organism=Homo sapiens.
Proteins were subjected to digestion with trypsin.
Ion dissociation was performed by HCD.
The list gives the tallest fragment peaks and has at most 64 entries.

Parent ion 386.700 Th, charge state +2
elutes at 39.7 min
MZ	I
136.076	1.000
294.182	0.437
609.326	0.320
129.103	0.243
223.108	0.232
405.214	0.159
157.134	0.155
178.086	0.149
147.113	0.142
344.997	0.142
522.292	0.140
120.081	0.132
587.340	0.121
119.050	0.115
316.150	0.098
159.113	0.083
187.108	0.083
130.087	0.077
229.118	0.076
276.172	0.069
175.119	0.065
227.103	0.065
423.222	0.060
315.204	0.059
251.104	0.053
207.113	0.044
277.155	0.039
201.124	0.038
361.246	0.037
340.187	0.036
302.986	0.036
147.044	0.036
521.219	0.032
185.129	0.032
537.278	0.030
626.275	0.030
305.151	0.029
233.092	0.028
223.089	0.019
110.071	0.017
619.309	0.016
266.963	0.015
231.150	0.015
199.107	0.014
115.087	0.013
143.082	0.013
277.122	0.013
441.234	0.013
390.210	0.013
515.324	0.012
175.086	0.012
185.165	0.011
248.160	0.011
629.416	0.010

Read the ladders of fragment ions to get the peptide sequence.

The precursor has m/z 386.700 and charge 2+, which gives a neutral mass of 771.385 Da.

y ladder, read from the C-terminal end, beginning with water plus a proton (19.018):
y1 147.113: +128.095 = K
y2 294.182: +147.069 = F
y3 423.222: +129.040 = a mass that would fit E
y4 522.292: +99.070 = V
y5 609.326: +87.034 = S
The whole peptide (MH+) lies 163.07 above the last y ion, matching Y

Partial sequence: YSV{129.040}FK.

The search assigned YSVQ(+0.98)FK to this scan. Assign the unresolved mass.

129.040 = Q(+0.98) (calculated 129.043)
Whole peptide: calculated 771.380 Da, measured 771.385.

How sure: probable, 90%
What each peak is: 147.113 y1+ | 294.182 y2+ | 423.222 y3+ | 522.292 y4+ | 609.326 y5+ | 251.104 b2+ | 129.103 y1-H2O+ | 130.087 y1-NH3+ | 276.172 y2-H2O+ | 277.155 y2-NH3+ | 405.214 y3-H2O+ | 233.092 b2-H2O+ | 223.108 a2+ | 159.113 internal-SV-CO | 187.108 internal-SV | 201.124 internal-VQ(+0.98)-CO | 229.118 internal-VQ(+0.98) | 316.150 internal-SVQ(+0.98) | 120.081 immonium F | 136.076 immonium Y